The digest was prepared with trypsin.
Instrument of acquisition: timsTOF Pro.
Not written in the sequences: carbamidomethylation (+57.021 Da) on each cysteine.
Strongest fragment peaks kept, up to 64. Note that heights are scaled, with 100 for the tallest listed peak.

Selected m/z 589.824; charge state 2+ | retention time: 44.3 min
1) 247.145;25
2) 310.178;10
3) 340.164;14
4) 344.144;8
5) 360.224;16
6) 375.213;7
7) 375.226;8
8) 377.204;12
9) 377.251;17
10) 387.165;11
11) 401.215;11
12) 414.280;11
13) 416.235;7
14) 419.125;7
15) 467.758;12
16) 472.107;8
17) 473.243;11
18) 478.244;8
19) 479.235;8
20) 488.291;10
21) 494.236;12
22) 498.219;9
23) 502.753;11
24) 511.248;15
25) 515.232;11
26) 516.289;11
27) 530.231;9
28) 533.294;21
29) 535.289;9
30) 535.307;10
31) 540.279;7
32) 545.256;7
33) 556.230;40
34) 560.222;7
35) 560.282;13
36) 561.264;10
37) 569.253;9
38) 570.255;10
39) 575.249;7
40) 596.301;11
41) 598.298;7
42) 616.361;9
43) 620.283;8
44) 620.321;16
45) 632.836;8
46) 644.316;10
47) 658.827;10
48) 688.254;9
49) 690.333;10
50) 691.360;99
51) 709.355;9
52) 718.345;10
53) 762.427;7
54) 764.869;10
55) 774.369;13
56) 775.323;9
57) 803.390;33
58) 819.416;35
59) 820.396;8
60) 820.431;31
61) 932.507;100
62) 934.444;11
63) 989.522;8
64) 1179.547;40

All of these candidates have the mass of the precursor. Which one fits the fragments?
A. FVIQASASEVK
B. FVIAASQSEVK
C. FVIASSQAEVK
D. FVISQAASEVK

A, which is FVIQASASEVK. Looking at matched b and y ions, we get 10 for A, 6 for B, 6 for C and 7 for D.

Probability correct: 0.99
Annotation: 247.145 b2, 360.224 b3, 375.226 y3, 401.215 y8-H2O++, 488.291 b4, 516.289 y10++, 533.294 y5, 620.321 y6, 691.360 y7, 819.416 y8, 932.507 y9